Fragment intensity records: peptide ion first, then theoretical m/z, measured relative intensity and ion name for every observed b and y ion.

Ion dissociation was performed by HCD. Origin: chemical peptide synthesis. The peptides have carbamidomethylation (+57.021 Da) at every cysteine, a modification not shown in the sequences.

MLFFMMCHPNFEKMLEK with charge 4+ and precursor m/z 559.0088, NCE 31
147.113;24 (y1)
245.132;53 (b2)
276.155;10 (y2)
389.239;8 (y3)
392.200;9 (b3)
520.280;10 (y4)
521.909;2 (y12+++)
565.589;7 (y13+++)
568.294;19 (y9++)
614.612;8 (y14+++)
615.599;2 (b14+++)
636.824;15 (y10++)
648.375;9 (y5)
663.635;2 (y15+++)
777.417;7 (y6)
782.359;49 (y12++)
847.880;100 (y13++)
921.414;49 (y14++)
924.486;2 (y7)
994.948;6 (y15++)
1038.529;5 (y8)
1135.582;34 (y9)
1272.641;3 (y10)

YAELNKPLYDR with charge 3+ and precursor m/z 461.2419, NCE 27
175.119;12 (y1)
235.108;37 (b2)
290.146;3 (y2)
332.177;13 (y5++)
364.150;8 (b3)
396.224;7 (y6++)
453.209;7 (y3)
453.246;11 (y7++)
477.234;1 (b4)
509.788;30 (y8++)
566.293;18 (y4)
574.309;82 (y9++)
609.828;100 (y10++)
663.346;100 (y5)
791.441;8 (y6)
905.484;9 (y7)
1018.568;2 (y8)

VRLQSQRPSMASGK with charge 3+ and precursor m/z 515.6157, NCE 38
147.113;100 (y1)
204.134;52 (y2)
256.177;10 (b2)
291.166;34 (y3)
339.168;8 (y7++)
369.261;7 (b3)
434.759;31 (b7++)
497.319;15 (b4)
524.764;7 (y10++)
526.802;47 (b9++)
580.276;8 (y6)
584.352;16 (b5)
592.322;51 (b10++)
627.840;40 (b11++)
645.335;16 (y12++)
671.356;47 (b12++)
699.867;84 (b13++)
712.410;8 (b6)
1048.520;7 (y10)

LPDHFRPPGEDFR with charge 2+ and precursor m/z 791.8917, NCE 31
175.119;10 (y1)
322.187;100 (y2)
437.214;3 (y3)
463.230;2 (b4)
560.780;1 (y9++)
610.298;2 (b5)
629.310;52 (y10++)
631.302;2 (b11++)
686.823;9 (y11++)
720.331;1 (y6)
735.350;3 (y12++)
766.399;9 (b6)
817.384;17 (y7)
1146.569;3 (b10)
1261.596;51 (b11)

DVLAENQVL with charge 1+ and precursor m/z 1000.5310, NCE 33
132.102;6 (y1)
215.103;56 (b2)
231.170;2 (y2)
328.187;100 (b3)
359.229;3 (y3)
399.224;53 (b4)
473.272;2 (y4)
528.266;28 (b5)
642.309;14 (b6)
770.368;29 (b7)
869.436;5 (b8)

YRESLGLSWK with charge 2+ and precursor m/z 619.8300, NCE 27
147.113;65 (y1)
320.172;38 (b2)
333.192;57 (y2)
410.222;2 (b7++)
420.224;45 (y3)
449.214;20 (b3)
453.738;7 (b8++)
533.308;18 (y4)
536.246;10 (b4)
538.298;4 (y9++)
546.777;1 (b9++)
590.330;37 (y5)
649.330;15 (b5)
703.414;58 (y6)
706.352;14 (b6)
790.446;20 (y7)
819.436;57 (b7)
906.468;100 (b8)
919.488;100 (y8)
1092.547;60 (b9)

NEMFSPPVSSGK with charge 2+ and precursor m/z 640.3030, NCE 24
204.134;3 (y2)
244.093;88 (b2)
291.166;4 (y3)
336.190;1 (y7++)
375.133;63 (b3)
378.198;10 (y4)
518.760;6 (y10++)
522.202;18 (b4)
574.320;4 (y6)
609.234;14 (b5)
671.372;92 (y7)
758.404;93 (y8)
902.408;3 (b8)
905.473;100 (y9)
1036.513;67 (y10)

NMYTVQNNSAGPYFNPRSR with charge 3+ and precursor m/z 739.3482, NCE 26
246.091;27 (b2)
258.156;1 (y4++)
315.178;2 (y5++)
388.712;1 (y6++)
409.154;24 (b3)
510.202;8 (b4)
518.770;2 (y8++)
547.281;7 (y9++)
582.799;3 (y10++)
609.270;1 (b5)
626.315;7 (y11++)
683.337;10 (y12++)
740.358;45 (y13++)
804.387;62 (y14++)
853.922;42 (y15++)
904.445;90 (y16++)
985.977;100 (y17++)
1051.497;1 (y18++)